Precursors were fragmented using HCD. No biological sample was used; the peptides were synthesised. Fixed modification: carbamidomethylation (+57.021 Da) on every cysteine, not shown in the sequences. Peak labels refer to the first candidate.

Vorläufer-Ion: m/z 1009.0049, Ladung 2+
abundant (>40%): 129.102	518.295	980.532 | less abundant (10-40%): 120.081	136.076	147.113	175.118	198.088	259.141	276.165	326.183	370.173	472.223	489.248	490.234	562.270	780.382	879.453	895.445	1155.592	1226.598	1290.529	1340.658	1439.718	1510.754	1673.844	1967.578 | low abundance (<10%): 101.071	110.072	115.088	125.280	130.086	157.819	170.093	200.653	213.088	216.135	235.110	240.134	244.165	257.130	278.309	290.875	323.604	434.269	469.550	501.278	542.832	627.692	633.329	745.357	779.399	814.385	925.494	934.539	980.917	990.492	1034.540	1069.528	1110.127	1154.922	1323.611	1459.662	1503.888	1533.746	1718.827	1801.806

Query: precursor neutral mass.
Subtract 1.00728 from the m/z and multiply the result by 2: 2015.995 Da.

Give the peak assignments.
175.118: y(1), 276.165: y(2), 518.295: y(4), 633.329: y(5), 780.382: y(6), 879.453: y(7), 1226.598: y(10), 1340.658: y(11), 1439.718: y(12), 1510.754: y(13), 1673.844: y(14), 259.141: y(2)-NH3, 990.492: y(8)-H2O, 1323.611: y(11)-NH3, 198.088: b(2)-H2O, 326.183: b(3)-H2O, 489.248: b(4)-H2O, 490.234: b(4)-NH3, 101.071: a(1), 120.081: immonium F, 136.076: immonium Y

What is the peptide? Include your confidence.
QSKYAVNAFEVFDIETR
Match confidence: very high